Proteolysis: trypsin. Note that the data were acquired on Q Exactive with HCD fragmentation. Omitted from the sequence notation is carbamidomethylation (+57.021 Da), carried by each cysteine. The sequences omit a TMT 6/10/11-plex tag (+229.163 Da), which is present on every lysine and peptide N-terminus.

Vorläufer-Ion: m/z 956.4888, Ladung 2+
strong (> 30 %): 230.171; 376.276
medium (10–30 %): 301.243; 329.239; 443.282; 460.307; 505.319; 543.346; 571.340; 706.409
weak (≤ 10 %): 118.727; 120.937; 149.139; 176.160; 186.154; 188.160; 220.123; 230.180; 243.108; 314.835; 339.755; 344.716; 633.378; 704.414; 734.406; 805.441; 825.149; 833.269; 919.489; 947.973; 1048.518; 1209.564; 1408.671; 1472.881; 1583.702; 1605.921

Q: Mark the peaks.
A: 230.171 intact tag; 243.108 internal NQ; 301.243 a1; 329.239 b1; 376.276 y1; 443.282 b2; 505.319 y2; 543.346 a3; 571.340 b3; 633.378 y3; 704.414 y4; 706.409 a4; 734.406 b4; 805.441 b5; 919.489 b6; 947.973 parent-NH3++; 1048.518 b7

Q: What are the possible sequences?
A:
1) VNQYANECAQEK (high)

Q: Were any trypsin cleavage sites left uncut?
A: No site was missed.